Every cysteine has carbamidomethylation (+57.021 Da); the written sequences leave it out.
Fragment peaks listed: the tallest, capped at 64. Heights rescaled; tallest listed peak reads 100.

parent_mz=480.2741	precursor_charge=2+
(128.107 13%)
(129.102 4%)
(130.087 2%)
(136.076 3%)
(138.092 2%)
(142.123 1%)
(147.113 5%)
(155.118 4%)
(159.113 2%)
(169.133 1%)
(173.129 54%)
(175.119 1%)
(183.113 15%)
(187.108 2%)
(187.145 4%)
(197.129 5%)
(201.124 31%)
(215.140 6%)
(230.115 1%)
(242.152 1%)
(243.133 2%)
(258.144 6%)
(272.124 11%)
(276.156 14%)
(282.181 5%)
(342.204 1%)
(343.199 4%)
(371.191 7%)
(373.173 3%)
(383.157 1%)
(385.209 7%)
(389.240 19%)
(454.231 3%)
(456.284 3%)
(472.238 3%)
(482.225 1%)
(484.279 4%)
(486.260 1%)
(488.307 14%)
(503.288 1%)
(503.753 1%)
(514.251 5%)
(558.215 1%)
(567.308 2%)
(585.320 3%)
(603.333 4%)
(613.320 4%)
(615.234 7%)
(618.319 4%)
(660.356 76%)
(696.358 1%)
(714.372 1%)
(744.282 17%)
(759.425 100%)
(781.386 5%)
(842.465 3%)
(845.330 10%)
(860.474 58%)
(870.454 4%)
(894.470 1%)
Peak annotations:
- y1-H2O, 129.102
- y1-NH3, 130.087
- y1, 147.113
- a2, 173.129
- b2-H2O, 183.113
- b2, 201.124
- int(LE-CO), 215.140
- int(LE), 243.133
- y2-H2O, 258.144
- int(VGD), 272.124
- y2, 276.156
- b3-H2O, 282.181
- int(VLE), 342.204
- int(VGDV), 371.191
- int(TVGD), 373.173
- int(GDVL), 385.209
- y3, 389.240
- b5-H2O, 454.231
- b5, 472.238
- y4, 488.307
- y5-H2O, 585.320
- y5, 603.333
- y6, 660.356
- y7, 759.425
- y8-H2O, 842.465
- y8, 860.474
Rank 1: VTVGDVLEK, 0.99
Monoisotopic mass: 958.5335 Da | Neutral mass: 958.534 Da

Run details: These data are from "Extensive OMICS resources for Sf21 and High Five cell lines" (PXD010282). Species in the dataset: Spodoptera frugiperda and Trichoplusia ni. Conditions of this sample: strain: High Five; material: cells; extract: tryptic peptides, high pH reversed-phase prefractionated; method: MaxQuant Andromeda peak list, HCD FTMS. Digestion of the proteins employed trypsin. Multiply charged fragments may be listed at their singly charged m/z, since the data were charge-deconvoluted.